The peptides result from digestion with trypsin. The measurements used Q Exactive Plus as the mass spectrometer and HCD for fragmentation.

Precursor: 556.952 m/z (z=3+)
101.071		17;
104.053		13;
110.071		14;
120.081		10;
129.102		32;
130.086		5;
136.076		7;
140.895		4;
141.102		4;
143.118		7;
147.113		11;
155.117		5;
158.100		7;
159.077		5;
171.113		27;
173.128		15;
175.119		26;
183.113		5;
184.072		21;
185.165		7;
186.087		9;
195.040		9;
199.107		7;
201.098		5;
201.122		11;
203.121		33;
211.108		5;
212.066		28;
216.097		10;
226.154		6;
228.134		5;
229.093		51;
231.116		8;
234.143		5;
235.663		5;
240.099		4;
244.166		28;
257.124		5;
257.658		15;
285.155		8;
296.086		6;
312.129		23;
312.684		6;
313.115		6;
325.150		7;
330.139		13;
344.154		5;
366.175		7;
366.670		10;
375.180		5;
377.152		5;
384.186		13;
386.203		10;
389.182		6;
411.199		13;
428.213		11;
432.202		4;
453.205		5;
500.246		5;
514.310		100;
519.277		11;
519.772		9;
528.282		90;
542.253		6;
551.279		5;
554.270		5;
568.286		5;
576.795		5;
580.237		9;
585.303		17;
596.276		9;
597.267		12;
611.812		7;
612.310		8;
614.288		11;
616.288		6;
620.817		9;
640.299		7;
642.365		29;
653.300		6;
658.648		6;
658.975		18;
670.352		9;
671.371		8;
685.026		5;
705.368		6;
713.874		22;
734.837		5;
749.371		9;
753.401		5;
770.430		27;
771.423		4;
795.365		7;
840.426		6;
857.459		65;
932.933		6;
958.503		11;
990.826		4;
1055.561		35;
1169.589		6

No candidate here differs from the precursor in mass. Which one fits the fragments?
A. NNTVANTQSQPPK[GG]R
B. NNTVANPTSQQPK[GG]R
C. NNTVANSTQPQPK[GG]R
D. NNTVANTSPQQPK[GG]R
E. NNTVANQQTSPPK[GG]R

Selected: B, NNTVANPTSQQPK[GG]R.

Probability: 99%
Fragment annotation:
101.071: immonium Q
143.118: int VA-CO
171.113: int VA
173.128: int TV-CO
175.119: y1
183.113: int TV-H2O
186.087: int AN
199.107: int PT
201.098: a2
201.122: int TV
212.066: b2-NH3
216.097: int NT
229.093: b2
257.124: int QQ
257.658: y3^2
285.155: int VAN
312.129: b3-H2O
313.115: b3-NH3
330.139: b3
344.154: int SQQ
384.186: int ANPT
386.203: int NTVA
411.199: b4-H2O
500.246: b5
514.310: y3
519.277: y8-H2O^2
519.772: y8-NH3^2
528.282: y8^2
542.253: int PTSQQ
551.279: precursor-NH3^3
576.795: y9-NH3^2
585.303: y9^2
596.276: b6-H2O
597.267: b6-NH3
611.812: y10-H2O^2
612.310: y10-NH3^2
614.288: b6
620.817: y10^2
642.365: y4
670.352: y11^2
753.401: y5-NH3
770.430: y5
795.365: b8-NH3
840.426: y6-NH3
857.459: y6
958.503: y7
1055.561: y8
1169.589: y9